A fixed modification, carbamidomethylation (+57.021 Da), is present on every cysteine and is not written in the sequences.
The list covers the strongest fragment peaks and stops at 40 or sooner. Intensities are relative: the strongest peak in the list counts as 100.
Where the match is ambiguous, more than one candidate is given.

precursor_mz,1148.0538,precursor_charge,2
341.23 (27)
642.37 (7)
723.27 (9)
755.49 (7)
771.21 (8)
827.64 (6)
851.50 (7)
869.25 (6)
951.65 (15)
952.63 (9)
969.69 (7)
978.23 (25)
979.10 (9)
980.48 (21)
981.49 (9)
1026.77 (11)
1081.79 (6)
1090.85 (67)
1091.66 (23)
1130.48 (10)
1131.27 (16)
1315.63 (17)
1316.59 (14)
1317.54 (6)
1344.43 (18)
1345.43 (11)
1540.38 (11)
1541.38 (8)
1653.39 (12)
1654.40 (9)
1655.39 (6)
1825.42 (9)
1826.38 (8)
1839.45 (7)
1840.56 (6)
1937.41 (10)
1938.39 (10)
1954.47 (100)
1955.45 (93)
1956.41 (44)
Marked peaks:
  341.23 y_3
  642.37 y_6
  755.49 y_7
  951.65 y_9
  1315.63 y_12
  1090.85 y_18++
  723.27 b_5
  851.50 b_6
  980.48 b_7
  1344.43 b_10
  1540.38 b_12
  1653.39 b_13
  1954.47 b_16
  978.23 b_16++
  1026.77 b_17++
  952.63 y_9 iso1
  981.49 b_7 iso1
  1316.59 y_12 iso1
  1345.43 b_10 iso1
  1541.38 b_12 iso1
  1654.40 b_13 iso1
  1955.45 b_16 iso1
Suggested sequence: DRQWHQEGCFPVLTAEPPK, 0.99
PTMs: only the fixed ones
Elemental formula: C102H151N29O30S
Precursor error: +1.2 ppm
Backbone bonds with an ion: 9 of 18
Precursor neutral mass: 2294.093 Da
Residues the ladder does not order: R2-H5, G8-F10, P11-V12, T14-E16, P18-K19

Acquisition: The sample originates from Rattus norvegicus. Conditions of this sample: strain: Brown Norway; material: retina. Proteins were proteolysed with trypsin. These spectra were measured on LTQ Orbitrap Velos. Fragment tolerance: 0.5 m/z.